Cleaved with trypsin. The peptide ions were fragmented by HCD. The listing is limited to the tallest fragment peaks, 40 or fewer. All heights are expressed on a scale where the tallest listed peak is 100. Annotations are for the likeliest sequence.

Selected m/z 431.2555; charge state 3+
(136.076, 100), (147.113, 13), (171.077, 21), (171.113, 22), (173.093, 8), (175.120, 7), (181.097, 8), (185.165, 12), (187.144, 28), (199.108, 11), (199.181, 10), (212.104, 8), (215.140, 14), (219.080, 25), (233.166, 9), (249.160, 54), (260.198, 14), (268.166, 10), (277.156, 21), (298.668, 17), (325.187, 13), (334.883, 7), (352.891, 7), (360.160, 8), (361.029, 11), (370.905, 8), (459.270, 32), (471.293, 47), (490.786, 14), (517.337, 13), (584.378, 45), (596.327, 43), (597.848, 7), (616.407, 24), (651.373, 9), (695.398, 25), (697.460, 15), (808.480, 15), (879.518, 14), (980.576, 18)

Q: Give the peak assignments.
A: 175.120 y1 | 459.270 y4 | 596.327 y5 | 298.668 y5²⁺ | 695.398 y6 | 808.480 y7 | 879.518 y8 | 980.576 y9 | 490.786 y9²⁺ | 597.848 y11²⁺ | 199.108 b2 | 181.097 b2-H2O | 171.113 a2

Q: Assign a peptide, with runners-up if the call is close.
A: PTLTALVHGLNR
Match confidence: 99%